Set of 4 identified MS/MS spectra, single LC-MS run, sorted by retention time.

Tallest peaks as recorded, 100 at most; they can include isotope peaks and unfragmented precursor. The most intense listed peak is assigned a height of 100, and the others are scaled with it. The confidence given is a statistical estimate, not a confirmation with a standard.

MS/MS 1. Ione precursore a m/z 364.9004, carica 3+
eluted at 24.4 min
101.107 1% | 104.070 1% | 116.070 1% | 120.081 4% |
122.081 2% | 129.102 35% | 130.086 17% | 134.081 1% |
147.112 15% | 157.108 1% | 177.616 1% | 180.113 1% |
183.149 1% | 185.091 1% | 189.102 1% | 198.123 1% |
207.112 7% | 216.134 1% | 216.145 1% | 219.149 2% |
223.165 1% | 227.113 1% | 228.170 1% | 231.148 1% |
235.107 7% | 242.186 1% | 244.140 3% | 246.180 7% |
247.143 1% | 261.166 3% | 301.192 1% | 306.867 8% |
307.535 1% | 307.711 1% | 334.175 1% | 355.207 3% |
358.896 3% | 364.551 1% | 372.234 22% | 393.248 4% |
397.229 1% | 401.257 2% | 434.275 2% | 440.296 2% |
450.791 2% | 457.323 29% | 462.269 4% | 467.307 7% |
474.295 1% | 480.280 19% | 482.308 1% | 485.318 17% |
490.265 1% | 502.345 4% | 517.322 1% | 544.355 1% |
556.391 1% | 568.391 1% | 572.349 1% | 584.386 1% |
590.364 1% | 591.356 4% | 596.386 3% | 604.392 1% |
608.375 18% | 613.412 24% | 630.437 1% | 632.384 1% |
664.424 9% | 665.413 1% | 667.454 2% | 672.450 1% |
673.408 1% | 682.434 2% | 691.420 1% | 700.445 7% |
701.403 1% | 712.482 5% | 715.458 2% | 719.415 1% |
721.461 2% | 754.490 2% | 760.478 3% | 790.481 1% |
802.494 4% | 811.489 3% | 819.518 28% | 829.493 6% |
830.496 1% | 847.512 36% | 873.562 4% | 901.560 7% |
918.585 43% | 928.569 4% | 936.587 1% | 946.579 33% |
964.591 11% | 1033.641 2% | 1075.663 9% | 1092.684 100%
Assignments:
ion	m/z
y1 +K	147.112
y2 +V	246.180
y3 +F	393.248
y4 +S	480.280
y5 +K	608.375
y6 +I	721.461
y8 +SK	936.587
b2 +RS	244.140
b3 +K	372.234
b4 +I	485.318
b5 +K	613.412
b6 +S	700.445
b7 +F	847.512
b8 +V	946.579
y1-H2O	129.102
y1-NH3	130.086
y2-H2O	228.170
y4-H2O	462.269
y5-H2O	590.364
b2-NH3	227.113
b3-NH3	355.207
b3-H2O^2	177.616
b4-H2O	467.307
b5-NH3	596.386
b6-H2O	682.434
b8-H2O	928.569
a2	216.145
a4	457.323
a6	672.450
a7	819.518
a8	918.585
parent-H2O^3	358.896
parent	1092.684
internal-SK-H2O	198.123
internal-SF-CO	207.112
internal-SK	216.134
internal-FV-CO	219.149
internal-SF	235.107
internal-KI	242.186
internal-FV	247.143
internal-SFV	334.175
imm K	101.107
imm F	120.081
Interpretation: RSKIKSFVK [99%]
Error: -2.0 ppm

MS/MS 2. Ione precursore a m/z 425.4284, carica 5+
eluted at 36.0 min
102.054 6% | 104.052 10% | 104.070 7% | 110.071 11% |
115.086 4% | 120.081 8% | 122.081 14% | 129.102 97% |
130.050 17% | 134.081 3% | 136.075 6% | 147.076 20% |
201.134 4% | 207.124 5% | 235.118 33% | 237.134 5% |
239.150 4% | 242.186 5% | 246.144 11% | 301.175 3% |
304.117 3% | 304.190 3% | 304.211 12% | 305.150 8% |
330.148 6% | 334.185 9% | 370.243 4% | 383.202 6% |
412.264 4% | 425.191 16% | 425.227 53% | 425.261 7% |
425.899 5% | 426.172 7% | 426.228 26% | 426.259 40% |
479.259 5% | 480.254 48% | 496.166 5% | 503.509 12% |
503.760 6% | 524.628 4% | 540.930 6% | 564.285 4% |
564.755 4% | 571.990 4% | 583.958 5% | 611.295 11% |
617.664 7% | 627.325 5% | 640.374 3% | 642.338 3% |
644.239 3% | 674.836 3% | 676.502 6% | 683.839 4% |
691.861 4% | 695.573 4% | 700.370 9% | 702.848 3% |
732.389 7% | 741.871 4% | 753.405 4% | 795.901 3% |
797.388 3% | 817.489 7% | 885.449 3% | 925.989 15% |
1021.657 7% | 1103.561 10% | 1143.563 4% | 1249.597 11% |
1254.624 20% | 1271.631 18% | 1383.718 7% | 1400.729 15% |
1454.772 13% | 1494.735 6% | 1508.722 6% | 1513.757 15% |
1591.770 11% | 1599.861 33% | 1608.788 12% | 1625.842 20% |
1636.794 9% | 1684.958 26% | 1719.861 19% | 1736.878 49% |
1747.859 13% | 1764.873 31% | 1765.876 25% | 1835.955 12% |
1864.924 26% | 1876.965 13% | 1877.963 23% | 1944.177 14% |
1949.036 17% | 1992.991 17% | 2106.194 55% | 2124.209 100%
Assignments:
ion	m/z
y1 +Q	147.076
y2 +V	246.144
y3 +H	383.202
y4 +P	480.254
y5 +M	611.295
y12	1494.735
b2 +IK	242.186
b3 +Q	370.243
b10^2	642.338
b15	1877.963
y1-NH3	130.050
y16-NH3	1992.991
b13-H2O	1625.842
internal-PHV	334.185
imm M	104.052
imm H	110.071
imm F	120.081
imm Y	136.075
Interpretation: IKQMKMYRGFTKMPHVQ [98%]
Error: +2.5 ppm

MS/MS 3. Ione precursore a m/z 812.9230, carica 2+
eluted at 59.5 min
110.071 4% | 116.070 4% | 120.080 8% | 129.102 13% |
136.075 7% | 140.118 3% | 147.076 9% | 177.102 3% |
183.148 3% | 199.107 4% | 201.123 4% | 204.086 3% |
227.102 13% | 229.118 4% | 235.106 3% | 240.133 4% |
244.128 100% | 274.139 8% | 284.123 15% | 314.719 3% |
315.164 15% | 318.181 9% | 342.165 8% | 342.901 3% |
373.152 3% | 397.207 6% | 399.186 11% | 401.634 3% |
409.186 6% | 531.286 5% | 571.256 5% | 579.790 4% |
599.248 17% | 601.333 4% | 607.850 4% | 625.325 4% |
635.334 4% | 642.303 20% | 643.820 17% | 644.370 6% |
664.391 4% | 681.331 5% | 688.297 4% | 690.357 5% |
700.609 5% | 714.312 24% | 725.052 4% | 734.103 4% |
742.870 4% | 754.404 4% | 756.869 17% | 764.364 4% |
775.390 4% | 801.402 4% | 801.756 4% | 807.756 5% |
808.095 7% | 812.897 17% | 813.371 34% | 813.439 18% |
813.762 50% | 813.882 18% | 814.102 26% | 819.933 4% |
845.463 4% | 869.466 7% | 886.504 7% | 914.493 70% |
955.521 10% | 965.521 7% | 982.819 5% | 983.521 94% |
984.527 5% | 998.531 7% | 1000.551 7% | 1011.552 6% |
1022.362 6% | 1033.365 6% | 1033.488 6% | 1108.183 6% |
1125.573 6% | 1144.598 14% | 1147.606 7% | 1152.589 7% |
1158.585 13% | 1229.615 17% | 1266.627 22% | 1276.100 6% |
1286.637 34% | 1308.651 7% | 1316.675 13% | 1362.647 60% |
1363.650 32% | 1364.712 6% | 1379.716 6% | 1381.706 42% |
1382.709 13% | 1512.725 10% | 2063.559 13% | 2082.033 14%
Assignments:
ion	m/z
y1 +Q	147.076
y2 +P	244.128
y3 +A	315.164
y6 +PTE	642.303
y8 +KV	869.466
y10 +FQ	1144.598
b3 +GFI	318.181
b8	983.521
b12	1381.706
y2-NH3	227.102
y13-H2O^2	775.390
b8-H2O	965.521
a2	177.102
internal-PTEA	399.186
imm F	120.080
imm Y	136.075
b8 M+1	984.527
b12 M+1	1382.709
Interpretation: GFIYFQKVPTEAPQ [95%]
Error: +1.1 ppm

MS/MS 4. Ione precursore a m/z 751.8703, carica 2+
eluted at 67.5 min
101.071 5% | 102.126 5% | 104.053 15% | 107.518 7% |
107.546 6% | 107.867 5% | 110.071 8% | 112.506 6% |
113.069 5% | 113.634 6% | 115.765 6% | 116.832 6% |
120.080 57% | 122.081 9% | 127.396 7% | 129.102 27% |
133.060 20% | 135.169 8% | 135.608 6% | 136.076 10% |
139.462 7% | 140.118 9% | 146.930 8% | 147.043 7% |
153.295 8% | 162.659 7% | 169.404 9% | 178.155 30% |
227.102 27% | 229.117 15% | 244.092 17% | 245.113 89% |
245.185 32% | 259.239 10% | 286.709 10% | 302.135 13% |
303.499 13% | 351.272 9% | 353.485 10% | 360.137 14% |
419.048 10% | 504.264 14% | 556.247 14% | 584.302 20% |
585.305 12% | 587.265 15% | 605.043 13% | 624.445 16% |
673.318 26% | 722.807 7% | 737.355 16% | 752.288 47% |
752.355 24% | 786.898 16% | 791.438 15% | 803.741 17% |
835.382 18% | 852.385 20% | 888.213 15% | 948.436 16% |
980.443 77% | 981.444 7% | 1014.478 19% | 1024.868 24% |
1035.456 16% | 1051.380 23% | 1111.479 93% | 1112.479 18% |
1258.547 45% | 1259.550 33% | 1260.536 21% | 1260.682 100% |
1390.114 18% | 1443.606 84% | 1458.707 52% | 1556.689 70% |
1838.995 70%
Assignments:
ion	m/z
y2 +LL	245.185
b7	737.355
b8 +D	852.385
b9 +Q	980.443
b10 +M	1111.479
b10^2	556.247
b11 +F	1258.547
imm Q	101.071
imm M	104.053
imm F	120.080
imm Y	136.076
b9 M+1	981.444
b10 M+1	1112.479
b11 M+1	1259.550
Interpretation: RGTTSYADQMFLL [90%]
Error: +1.7 ppm

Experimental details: The sample comes from Bos taurus. The peptides were not produced by a protease digestion step.